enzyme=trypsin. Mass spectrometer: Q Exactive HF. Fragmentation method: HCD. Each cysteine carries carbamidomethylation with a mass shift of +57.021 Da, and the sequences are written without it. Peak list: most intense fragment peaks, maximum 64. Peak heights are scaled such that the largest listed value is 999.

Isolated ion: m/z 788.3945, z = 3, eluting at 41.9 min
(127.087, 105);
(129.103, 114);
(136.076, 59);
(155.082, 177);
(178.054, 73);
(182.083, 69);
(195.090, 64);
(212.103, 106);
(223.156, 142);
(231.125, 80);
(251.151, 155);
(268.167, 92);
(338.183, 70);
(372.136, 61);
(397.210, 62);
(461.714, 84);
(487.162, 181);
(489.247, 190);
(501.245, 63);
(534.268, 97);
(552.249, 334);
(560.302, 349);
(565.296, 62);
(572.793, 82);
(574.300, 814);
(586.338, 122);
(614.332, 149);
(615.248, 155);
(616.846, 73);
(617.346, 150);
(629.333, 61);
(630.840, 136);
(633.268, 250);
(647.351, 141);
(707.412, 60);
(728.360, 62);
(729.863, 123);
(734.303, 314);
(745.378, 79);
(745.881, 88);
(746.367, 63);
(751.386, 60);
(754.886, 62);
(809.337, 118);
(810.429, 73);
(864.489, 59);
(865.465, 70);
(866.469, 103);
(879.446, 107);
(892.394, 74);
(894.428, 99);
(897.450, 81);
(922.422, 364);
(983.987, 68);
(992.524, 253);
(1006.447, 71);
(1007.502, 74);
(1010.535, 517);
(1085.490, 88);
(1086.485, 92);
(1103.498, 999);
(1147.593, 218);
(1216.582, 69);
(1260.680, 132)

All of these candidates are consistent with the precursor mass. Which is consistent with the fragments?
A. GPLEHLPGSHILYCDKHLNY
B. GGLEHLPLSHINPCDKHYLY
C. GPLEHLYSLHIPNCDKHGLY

Answer C: GPLEHLYSLHIPNCDKHGLY.

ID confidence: confident
Assignments:
127.087  a2
136.076  immonium Y
155.082  b2
182.083  y1
195.090  int. HG
212.103  int. PN
223.156  int. HL-CO
251.151  int. HL
268.167  b3
338.183  int. SLH
372.136  int. PNC
397.210  b4
487.162  int. PNCD
489.247  y4
501.245  int. HLYS
534.268  b5
552.249  y9++
565.296  b10-H2O++
574.300  b10++
617.346  y5
630.840  b11++
647.351  b6
879.446  b8-H2O
892.394  y7
897.450  b8
983.987  y16++
992.524  b9-H2O
1006.447  y8
1010.535  b9
1085.490  y9-H2O
1086.485  y9-H2O iso1
1103.498  y9
1147.593  b10
1216.582  y10
1260.680  b11